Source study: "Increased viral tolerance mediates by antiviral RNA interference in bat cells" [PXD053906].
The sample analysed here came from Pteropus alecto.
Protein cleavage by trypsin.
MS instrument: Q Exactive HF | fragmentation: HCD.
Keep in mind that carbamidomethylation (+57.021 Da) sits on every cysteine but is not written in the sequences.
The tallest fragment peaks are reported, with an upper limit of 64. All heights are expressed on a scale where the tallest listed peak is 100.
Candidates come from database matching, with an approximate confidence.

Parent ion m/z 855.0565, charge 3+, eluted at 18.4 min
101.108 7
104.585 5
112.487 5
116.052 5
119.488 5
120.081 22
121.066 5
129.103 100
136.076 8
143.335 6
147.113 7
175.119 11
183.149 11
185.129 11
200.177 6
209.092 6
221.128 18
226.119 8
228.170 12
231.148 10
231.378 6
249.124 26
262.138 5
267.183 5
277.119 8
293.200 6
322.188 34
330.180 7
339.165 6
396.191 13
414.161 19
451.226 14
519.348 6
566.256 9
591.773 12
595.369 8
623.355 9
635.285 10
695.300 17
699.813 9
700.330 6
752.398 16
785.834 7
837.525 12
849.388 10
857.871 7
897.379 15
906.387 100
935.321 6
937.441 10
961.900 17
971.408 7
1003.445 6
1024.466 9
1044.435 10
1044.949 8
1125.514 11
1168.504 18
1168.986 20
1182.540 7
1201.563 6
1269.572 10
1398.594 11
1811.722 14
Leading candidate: KVTFFEPGSGDESGTSNKEDEFR [almost certain, 99%]
PTMs: none
Precursor error: -1.3 ppm
Protein's organism: Pteropus alecto
Precursor neutral mass: 2562.148 Da
Peak annotations: 906.387 y17++, 322.188 y2, 249.124 internal TF, 120.081 immonium F, 414.161 internal PGSGD, 221.128 internal TF-CO, 1168.504 y21++, 695.300 y5, 961.900 y18-H2O++, 752.398 b6, 897.379 y17-H2O++, 451.226 y3, 396.191 internal TFF, 228.170 b2, 591.773 y10++, 1125.514 y9, 175.119 y1, 937.441 y7, 1269.572 y11, 1044.435 y19++, 635.285 y11++, 849.388 prec-NH3+++, 1024.466 y8, 566.256 y4, 699.813 y12++, 623.355 b5, 277.119 internal FE, 226.119 y3++, 1182.540 y10, 101.108 a1, 785.834 y14++, 857.871 y16++, 200.177 a2